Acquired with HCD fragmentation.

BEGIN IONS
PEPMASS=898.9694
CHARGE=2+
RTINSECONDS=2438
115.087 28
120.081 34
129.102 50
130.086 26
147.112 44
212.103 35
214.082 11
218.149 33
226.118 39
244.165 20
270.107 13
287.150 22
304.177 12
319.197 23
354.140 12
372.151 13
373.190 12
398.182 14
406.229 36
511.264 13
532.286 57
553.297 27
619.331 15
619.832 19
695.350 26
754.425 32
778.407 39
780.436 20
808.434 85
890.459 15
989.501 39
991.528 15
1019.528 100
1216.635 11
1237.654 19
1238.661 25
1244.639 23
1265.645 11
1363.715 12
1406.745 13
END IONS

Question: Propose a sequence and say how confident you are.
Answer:
#1 FRLDYLPNPQFSTAK	99%

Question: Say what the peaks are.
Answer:
- imm F, 120.081
- y1-18, 129.102
- y1-17, 130.086
- y1, 147.112
- int(PN), 212.103
- y2, 218.149
- int(PQ), 226.118
- b2-17, 287.150
- b2, 304.177
- y3, 319.197
- y4, 406.229
- b4, 532.286
- y5, 553.297
- b5, 695.350
- y7, 778.407
- a6, 780.436
- b6, 808.434
- prec-17^2, 890.459
- y9, 989.501
- a8, 991.528
- b8, 1019.528
- b10, 1244.639
- y11, 1265.645

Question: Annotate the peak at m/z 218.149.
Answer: The ion y2 gives the peak at m/z 218.149; it corresponds to the last 2 residues (AK), charge 1+.